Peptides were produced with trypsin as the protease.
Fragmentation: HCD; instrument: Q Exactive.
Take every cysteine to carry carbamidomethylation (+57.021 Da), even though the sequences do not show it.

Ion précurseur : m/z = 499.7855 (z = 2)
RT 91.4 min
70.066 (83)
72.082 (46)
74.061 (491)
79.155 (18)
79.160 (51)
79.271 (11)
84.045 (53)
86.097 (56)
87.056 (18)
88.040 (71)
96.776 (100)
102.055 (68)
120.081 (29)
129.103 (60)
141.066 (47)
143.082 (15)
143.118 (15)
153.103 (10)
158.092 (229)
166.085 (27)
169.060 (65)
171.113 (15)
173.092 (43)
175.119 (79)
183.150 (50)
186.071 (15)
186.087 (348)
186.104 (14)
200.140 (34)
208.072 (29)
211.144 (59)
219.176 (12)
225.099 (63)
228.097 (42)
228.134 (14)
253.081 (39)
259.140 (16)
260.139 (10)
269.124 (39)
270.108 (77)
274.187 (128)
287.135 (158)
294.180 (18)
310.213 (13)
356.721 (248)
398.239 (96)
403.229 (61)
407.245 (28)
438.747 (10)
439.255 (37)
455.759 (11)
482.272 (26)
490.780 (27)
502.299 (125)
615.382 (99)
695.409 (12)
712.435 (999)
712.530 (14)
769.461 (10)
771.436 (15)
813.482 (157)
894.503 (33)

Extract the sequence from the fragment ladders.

Precursor: m/z 499.7855; charge: 2+; neutral mass: 997.556 Da.

y series, C-terminal residue first, counted from water plus a proton (19.018):
y1 175.119: +156.101 = R
y2 274.187: +99.068 = V
y3 403.229: +129.042 = E
y4 502.299: +99.070 = V
y5 615.382: +113.083 = L/I
y6 712.435: +97.053 = P
y7 813.482: +101.047 = T
From the last y ion up to MH+: 185.08 = a gap consistent with A + N, or G + Q

b ladder, read from the N-terminal end, beginning with a proton (1.007):
b2 186.087: +185.080 = a gap consistent with A + N, or G + Q
b3 287.135: +101.048 = T

Combined: <185.080>TPLVEVR. These steps give only the mass of each gap. L = Leu or Ile.

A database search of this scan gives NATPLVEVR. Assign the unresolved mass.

- NA: calculated 185.080, observed 185.080
Total: 997.556 Da calculated, 997.556 Da from the precursor.

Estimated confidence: 0.99
Matched peaks:
70.07: P immonium
72.08: V immonium
74.06: T immonium
84.05: E-H2O immonium
86.10: L/I immonium
87.06: a1
102.06: E immonium
158.09: a2
169.06: b2-NH3
173.09: internal AT
175.12: y1
183.15: internal PL-CO
186.09: b2
211.14: internal PL
259.14: a3
269.12: b3-H2O
270.11: b3-NH3
274.19: y2
287.14: b3
310.21: internal PLV
356.72: y6(2+)
398.24: y7-H2O(2+)
403.23: y3
407.25: y7(2+)
439.26: internal PLVE
490.78: p-H2O(2+)
502.30: y4
615.38: y5
695.41: y6-NH3
712.44: y6
813.48: y7